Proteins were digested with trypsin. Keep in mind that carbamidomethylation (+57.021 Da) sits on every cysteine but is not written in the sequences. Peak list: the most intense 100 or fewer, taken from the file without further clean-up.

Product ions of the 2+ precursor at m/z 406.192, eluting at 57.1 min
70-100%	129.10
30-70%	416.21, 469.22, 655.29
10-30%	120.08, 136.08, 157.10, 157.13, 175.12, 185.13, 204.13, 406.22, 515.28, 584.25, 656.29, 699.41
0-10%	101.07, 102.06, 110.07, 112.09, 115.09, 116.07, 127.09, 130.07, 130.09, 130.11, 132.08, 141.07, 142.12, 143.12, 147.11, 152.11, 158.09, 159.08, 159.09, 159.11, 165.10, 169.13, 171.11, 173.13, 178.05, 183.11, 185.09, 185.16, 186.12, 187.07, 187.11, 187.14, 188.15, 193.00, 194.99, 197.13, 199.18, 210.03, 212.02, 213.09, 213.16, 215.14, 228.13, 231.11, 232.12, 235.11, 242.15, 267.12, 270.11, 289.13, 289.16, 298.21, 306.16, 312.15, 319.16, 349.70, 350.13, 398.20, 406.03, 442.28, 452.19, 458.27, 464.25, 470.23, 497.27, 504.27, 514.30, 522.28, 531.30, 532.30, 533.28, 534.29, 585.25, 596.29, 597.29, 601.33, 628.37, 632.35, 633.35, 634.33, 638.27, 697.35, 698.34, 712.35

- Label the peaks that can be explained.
  m/z 175.12: y1 +R
m/z 306.16: y2 +M
m/z 469.22: y3 +Y
m/z 584.25: y4 +D
m/z 655.29: y5 +A
m/z 157.10: b2 +GV
m/z 228.13: b3 +A
m/z 158.09: y1-NH3
m/z 289.13: y2-NH3
m/z 452.19: y3-NH3
m/z 638.27: y5-NH3
m/z 129.10: a2
m/z 143.12: internal-VA-CO
m/z 159.08: internal-AD-CO
m/z 171.11: internal-VA
m/z 187.07: internal-AD
m/z 350.13: internal-ADY
m/z 112.09: immonium R-NH3
m/z 136.08: immonium Y
m/z 130.11: a2 M+1
m/z 470.23: y3 M+1
m/z 585.25: y4 M+1
m/z 656.29: y5 M+1

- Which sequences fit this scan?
  GVADYMR
Confidence in the match: confident, 98%
Other contenders: n/a

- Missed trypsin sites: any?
  Zero.

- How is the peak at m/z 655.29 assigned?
  The peak at m/z 655.29 is the ion y5, which here means the last 5 residues (ADYMR), charge 1+.